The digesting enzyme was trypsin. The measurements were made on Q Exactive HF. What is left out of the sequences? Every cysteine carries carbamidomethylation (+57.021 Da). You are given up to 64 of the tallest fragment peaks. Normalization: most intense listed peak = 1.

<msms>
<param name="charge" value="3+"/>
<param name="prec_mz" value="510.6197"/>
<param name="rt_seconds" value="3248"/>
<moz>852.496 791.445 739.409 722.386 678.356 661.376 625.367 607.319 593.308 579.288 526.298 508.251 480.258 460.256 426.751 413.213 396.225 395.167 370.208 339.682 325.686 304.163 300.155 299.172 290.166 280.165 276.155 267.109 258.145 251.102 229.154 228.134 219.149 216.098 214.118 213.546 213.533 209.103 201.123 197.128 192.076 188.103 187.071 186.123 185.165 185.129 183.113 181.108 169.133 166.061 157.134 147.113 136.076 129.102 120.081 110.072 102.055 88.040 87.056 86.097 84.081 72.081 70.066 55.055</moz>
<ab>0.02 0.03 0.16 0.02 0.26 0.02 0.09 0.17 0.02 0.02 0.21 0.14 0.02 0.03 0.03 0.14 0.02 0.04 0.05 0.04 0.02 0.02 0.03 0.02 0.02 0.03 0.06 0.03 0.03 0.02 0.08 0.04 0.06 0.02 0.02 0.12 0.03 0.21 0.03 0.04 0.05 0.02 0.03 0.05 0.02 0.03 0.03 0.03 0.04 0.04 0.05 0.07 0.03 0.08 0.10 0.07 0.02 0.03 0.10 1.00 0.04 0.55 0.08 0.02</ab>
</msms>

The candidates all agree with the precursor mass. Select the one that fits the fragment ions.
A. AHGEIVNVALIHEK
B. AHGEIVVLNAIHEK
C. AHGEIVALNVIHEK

It is C, AHGEIVALNVIHEK.

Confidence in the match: 99%
Peak identities: y1 = 147.113, y2 = 276.155, y3 = 413.213, y4 = 526.298, y5 = 625.367, y6 = 739.409, y6++ = 370.208, y7 = 852.496, y7++ = 426.751, y12++ = 661.376, b2 = 209.103, b4 = 395.167, b5 = 508.251, b6 = 607.319, b6++ = 304.163, b7 = 678.356, b7++ = 339.682, b8 = 791.445, b8++ = 396.225, y1-H2O = 129.102, y2-H2O = 258.145, y6-NH3 = 722.386, a2 = 181.108, a5 = 480.258, int AL-CO = 157.134, int AL = 185.129, int NV-CO = 186.123, int GE = 187.071, int NV = 214.118, int LN = 228.134, int HE = 267.109, int ALN = 299.172, int GEI = 300.155, imm V = 72.081, imm K-NH3 = 84.081, imm L/I = 86.097, imm N = 87.056, imm E = 102.055, imm H = 110.072